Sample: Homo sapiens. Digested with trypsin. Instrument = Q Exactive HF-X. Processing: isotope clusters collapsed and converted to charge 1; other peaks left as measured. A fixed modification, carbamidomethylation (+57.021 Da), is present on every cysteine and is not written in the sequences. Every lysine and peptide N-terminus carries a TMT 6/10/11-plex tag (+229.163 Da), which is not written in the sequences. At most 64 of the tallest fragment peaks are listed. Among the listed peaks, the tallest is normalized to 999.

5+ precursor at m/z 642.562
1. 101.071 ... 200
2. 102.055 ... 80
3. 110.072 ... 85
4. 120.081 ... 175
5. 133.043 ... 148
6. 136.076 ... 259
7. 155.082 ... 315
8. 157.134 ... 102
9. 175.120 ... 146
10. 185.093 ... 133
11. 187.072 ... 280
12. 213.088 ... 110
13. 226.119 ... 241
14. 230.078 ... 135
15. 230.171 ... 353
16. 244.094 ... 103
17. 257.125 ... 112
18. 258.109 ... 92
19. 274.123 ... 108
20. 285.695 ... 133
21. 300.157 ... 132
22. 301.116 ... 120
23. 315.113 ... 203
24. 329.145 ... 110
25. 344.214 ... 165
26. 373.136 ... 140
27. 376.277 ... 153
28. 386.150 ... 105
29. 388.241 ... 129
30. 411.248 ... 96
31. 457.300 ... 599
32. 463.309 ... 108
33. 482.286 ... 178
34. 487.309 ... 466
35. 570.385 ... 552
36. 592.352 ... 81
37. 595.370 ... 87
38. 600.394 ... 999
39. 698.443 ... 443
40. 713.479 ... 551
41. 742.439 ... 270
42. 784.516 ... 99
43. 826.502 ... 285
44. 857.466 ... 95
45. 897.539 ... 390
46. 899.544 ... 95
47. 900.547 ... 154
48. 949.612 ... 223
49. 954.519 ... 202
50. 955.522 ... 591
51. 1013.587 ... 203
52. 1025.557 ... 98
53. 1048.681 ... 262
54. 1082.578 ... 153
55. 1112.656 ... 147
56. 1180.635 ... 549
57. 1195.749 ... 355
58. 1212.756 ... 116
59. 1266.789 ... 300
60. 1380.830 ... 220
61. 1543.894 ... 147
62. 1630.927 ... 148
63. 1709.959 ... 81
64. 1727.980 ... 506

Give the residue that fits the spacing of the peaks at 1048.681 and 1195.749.
It works out to 147.068, which fits phenylalanine (F) (residue mass 147.068).

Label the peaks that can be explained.
376.277 (y1 +K); 463.309 (y2 +S); 592.352 (y3 +E); 949.612 (y4 +K); 1048.681 (y5 +V); 1195.749 (y6 +F); 1266.789 (y7 +A); 1380.830 (y8 +N); 1543.894 (y9 +Y); 1630.927 (y10 +S); 1727.980 (y11 +P); 344.214 (b1 +N); 457.300 (b2 +I); 570.385 (b3 +I); 698.443 (b4 +Q); 826.502 (b5 +Q); 897.539 (b6 +A); 1709.959 (y11-H2O); 244.094 (internal-DAG); 258.109 (internal-AGE); 300.157 (internal-AID); 373.136 (internal-DAGE); 101.071 (imm(Q)); 102.055 (imm(E)); 120.081 (imm(F)); 136.076 (imm(Y)); 230.171 (cleaved tag)

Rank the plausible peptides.
NIIQQAIDAGEVPSYNAFVKESK
Estimated confidence: very strong, 99%
Other possibilities: none